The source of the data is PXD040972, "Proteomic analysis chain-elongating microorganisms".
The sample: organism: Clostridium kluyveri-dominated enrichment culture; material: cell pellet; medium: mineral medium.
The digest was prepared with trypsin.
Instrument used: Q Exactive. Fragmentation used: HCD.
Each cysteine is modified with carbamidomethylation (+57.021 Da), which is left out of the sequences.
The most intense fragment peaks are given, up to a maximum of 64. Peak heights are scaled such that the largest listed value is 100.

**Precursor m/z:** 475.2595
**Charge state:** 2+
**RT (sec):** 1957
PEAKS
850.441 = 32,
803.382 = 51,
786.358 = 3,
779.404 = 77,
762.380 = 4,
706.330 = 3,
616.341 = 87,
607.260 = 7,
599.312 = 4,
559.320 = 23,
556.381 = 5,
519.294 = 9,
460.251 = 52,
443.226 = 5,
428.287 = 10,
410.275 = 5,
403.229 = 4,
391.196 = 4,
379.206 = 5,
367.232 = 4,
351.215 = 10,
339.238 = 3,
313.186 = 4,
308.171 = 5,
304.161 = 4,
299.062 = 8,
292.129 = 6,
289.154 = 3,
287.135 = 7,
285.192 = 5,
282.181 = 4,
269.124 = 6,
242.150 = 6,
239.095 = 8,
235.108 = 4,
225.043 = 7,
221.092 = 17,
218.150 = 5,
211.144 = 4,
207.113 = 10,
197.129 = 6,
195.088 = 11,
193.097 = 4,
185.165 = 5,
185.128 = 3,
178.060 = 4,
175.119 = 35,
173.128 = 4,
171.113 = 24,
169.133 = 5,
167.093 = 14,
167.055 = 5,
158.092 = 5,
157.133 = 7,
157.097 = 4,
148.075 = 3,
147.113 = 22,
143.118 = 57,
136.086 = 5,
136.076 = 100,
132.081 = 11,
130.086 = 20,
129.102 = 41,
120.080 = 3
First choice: VAYGVGVER
How sure: very strong, 99%
Modified residues: none
Precursor mass error: +1.6 ppm
Matched intensity: 67%
Order taken from the database: none
Assignments: 175.12 (y1), 304.16 (y2), 403.23 (y3), 460.25 (y4), 559.32 (y5), 616.34 (y6), 779.40 (y7), 850.44 (y8), 171.11 (b2), 391.20 (b4), 158.09 (y1-NH3), 287.14 (y2-NH3), 443.23 (y4-NH3), 599.31 (y6-NH3), 762.38 (y7-NH3), 143.12 (a2), 129.10 (GV-CO internal), 157.10 (GV internal), 193.10 (YG-CO internal), 207.11 (AY-CO internal), 221.09 (YG internal), 235.11 (AY internal), 292.13 (AYG internal), 313.19 (GVGV internal), 136.08 (Imm-Y)